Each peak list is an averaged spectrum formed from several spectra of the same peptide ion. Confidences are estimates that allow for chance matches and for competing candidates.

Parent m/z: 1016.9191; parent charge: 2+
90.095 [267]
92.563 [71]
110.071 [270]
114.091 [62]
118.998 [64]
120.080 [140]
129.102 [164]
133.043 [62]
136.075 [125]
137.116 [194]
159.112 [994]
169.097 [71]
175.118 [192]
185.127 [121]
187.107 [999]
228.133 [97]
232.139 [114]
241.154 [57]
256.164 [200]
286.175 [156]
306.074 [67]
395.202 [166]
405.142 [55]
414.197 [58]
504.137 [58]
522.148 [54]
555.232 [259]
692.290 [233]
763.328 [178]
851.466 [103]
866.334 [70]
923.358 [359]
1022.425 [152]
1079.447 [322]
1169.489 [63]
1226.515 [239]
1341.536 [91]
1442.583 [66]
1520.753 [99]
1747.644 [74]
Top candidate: SVVSCDTDFGVC(+57.02)AHC(+57.02)YGR
How sure: 0.99
Could also be: -
Matched intensity: 75%
Protein: DNA-directed RNA polymerase subunit beta' (rpoC, P0A8T7)
Position in protein: 884-901
Order not shown by the fragments: S1-V2, S4-D6
What each peak is:
175.118  y1
232.139  y2
395.202  y3
555.232  y4
763.328  y6
923.358  y7
1022.425  y8
1079.447  y9
1226.515  y10
1442.583  y12
1747.644  y15
187.107  b2
286.175  b3
692.290  b7
1341.536  b13
169.097  b2-H2O
159.112  a2
306.074  internal SCD
405.142  internal VSCD
110.071  imm. H
120.080  imm. F
133.043  imm. C(cam)
136.075  imm. Y

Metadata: Sample source (organism): Escherichia coli. Fragmentation technique: HCD.